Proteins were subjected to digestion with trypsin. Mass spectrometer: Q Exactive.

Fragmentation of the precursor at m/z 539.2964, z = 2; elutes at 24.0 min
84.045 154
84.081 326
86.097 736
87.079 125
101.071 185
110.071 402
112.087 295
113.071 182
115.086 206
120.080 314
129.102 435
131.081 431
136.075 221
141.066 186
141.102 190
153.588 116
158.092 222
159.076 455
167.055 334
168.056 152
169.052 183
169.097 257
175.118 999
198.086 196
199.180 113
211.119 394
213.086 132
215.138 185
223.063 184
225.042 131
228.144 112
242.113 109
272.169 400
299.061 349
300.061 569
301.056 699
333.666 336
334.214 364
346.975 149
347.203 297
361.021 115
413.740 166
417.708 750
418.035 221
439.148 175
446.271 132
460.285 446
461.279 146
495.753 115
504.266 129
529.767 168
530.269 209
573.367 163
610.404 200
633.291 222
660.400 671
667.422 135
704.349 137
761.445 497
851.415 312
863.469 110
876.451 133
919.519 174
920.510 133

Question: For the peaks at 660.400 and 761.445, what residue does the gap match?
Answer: The gap is 101.045, which matches threonine (T), residue mass 101.048.

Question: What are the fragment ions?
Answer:
175.118,y1
347.203,y3
460.285,y4
573.367,y5
660.400,y6
761.445,y7
919.519,y9
159.076,b2
158.092,y1-NH3
141.066,b2-H2O
198.086,b3-H2O
131.081,a2
86.097,imm L/I
112.087,imm R-NH3

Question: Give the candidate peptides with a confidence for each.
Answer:
1. ASGTTSIIATR, 0.99
Probably co-isolated: ARFEELSAR (2+, m/z 539.78): b2 228.144, y4 446.271, b5 633.291, y6 704.349, y7 851.415